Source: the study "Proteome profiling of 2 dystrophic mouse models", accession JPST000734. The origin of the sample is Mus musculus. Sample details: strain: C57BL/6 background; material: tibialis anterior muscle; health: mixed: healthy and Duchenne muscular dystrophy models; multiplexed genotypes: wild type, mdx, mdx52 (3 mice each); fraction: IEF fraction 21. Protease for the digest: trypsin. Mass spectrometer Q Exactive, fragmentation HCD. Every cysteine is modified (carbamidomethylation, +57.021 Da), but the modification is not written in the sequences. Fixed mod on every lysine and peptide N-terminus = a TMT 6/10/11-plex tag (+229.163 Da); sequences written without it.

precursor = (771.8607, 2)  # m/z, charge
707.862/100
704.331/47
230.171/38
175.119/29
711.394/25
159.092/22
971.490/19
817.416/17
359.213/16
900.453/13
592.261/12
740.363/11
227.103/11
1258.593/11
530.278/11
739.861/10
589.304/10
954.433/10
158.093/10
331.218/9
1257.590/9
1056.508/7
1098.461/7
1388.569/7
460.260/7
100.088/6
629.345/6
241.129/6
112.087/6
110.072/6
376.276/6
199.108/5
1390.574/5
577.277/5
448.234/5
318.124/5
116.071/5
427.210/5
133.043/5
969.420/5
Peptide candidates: {"ETEDLM[Oxidation]AWM[Oxidation]R": "firm"}
Mods: oxidation on M6 and oxidation on M9; Elemental formula: C62[13C]4H104N15[15N]O22S2; Theoretical neutral mass: 1541.7057 Da; Precursor error: +0.7 ppm; Explained intensity: 48%; Species: Mus musculus; Stretches of unproven order: M6-M9
Interpreted peaks: b4 at 704.33, intact tag at 230.17, y1 at 175.12, immonium W at 159.09, b7-64 at 971.49, b5 at 817.42, b1 at 359.21, b6-64 at 900.45, prec-64^2+i at 740.36, prec-64^2 at 739.86, b3 at 589.30, y1-17 at 158.09, a1 at 331.22, b2 at 460.26, immonium R-17 at 112.09